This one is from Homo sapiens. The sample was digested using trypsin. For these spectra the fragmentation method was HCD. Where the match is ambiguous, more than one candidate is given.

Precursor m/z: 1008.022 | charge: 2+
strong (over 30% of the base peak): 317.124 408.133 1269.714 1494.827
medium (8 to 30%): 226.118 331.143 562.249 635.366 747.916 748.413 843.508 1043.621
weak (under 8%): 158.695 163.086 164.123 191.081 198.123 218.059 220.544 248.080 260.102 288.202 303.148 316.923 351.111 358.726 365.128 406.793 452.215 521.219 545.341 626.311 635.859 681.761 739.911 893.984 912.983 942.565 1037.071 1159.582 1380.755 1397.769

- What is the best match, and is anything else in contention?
  [Carbamyl]-FC[Carbamidomethyl]GLPQPETVGQLGTVLR
Confidence: 99%
Close rivals: -

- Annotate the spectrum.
  163.086 (a1), 191.081 (b1), 198.123 (internal PQ-CO), 218.059 (internal C[Carbamidomethyl]G), 226.118 (internal PQ), 288.202 (y2), 331.143 (internal C[Carbamidomethyl]GL), 351.111 (b2), 408.133 (b3), 452.215 (internal PQPE), 521.219 (b4), 545.341 (y5), 635.366 (y12++), 747.916 (y14++), 748.413 (y14++ 13C), 843.508 (y8), 912.983 (y17++), 942.565 (y9), 1043.621 (y10), 1269.714 (y12), 1380.755 (y13-NH3), 1397.769 (y13), 1494.827 (y14)

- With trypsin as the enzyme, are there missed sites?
  No site was missed.

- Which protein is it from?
  Myeloperoxidase (MPO, P05164), residues 605 to 622.

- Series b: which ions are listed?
  b1, b2, b3 and b4.